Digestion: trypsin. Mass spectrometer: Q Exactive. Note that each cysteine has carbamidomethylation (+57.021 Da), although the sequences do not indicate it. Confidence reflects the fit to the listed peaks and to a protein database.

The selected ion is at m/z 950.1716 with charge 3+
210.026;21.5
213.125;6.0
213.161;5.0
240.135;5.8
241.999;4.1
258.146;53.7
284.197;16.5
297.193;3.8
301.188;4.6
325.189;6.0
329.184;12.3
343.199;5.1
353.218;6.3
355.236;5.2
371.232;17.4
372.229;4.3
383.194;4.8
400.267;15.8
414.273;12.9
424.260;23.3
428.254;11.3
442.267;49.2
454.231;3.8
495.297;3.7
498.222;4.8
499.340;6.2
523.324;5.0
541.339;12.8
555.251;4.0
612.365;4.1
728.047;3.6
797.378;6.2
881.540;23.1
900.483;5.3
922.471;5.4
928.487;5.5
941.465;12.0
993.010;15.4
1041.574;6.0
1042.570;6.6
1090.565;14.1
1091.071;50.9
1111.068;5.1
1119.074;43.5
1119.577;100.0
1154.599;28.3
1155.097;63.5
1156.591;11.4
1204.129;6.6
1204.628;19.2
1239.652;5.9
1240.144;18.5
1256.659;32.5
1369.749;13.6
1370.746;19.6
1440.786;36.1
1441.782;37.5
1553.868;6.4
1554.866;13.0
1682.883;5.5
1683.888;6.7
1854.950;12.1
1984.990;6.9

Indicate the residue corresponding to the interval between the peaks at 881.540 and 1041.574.
The spacing comes out at 160.034. That corresponds to cysteine (C) with carbamidomethylation, residue mass 160.031.

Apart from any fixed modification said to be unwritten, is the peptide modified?
No.

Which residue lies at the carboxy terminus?
Lysine, symbol K.

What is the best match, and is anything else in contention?
SAVLAVAGPVEGDEIALTNCPWVVRPK [very strong]

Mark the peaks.
ion	m/z
y20(2+) isotope	1119.577
y21(2+) isotope	1155.097
b3	258.146
b5	442.267
y20(2+)	1119.074
y12 isotope	1441.782
y12	1440.786
y10	1256.659
y21(2+)	1154.599
b5-H2O	424.260
y7	881.540
y11 isotope	1370.746
b4	371.232
internal AVL	284.197
y3	400.267
y19(2+)	1090.565
y11	1369.749
a5	414.273
b6	541.339
internal LTN	329.184
y16	1854.950
y22(2+)	1204.129
y8 isotope	1042.570
y13	1553.868
b4-H2O	353.218
y4	499.340
y8	1041.574
internal VAGP	325.189
y23(2+)	1239.652
b3-H2O	240.135
internal AVLA	355.236
internal VL	213.161
b6-H2O	523.324
internal PVEGD	498.222
internal GPVE	383.194
b7	612.365

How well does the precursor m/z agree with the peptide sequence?
Calculated m/z 950.1724 implies an error of -0.8 ppm.

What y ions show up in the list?
y3, y4, y7, y8, y10, y11, y12, y13, y16, y19, y20, y21, y22 and y23.